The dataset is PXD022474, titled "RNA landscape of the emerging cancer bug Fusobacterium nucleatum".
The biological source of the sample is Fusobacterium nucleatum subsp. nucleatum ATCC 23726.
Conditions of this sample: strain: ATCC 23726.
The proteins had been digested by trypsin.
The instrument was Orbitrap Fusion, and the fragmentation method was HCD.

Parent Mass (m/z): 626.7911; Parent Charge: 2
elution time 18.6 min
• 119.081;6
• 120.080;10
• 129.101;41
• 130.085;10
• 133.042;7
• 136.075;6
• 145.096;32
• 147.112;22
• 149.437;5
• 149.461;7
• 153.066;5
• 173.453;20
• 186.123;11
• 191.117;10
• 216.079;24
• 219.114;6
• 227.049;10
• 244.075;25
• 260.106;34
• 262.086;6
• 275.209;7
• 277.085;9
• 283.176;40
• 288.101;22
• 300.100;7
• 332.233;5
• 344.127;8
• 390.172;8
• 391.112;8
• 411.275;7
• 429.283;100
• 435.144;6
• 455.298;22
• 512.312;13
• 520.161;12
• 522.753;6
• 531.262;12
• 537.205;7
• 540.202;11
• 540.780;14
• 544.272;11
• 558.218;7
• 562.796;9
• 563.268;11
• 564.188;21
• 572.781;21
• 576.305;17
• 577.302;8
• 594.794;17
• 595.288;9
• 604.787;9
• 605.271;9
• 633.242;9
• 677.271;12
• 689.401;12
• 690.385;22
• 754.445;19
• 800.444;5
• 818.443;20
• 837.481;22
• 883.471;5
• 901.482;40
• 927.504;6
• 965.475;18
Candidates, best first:
1. [+42.0106]-TC[+57.0215]MELM[+15.9949]PGKK (favoured)
Neutral mass: 1251.568 Da
Ion assignments: 429.283 is y4 | 129.101 is y1-H2O | 283.176 is PGK internal | 147.112 is y1 | 564.188 is b4 | 818.443 is y7 | 754.445 is y7-CH4SO | 594.794 is prec-CH4SO++ | 689.401 is y6 | 677.271 is b5 | 130.085 is y1-NH3 | 390.172 is ELM[+15.9949] internal | 133.042 is imm. C(cam) | 275.209 is y2 | 411.275 is y4-H2O | 435.144 is b3 | 332.233 is y3 | 800.444 is y7-H2O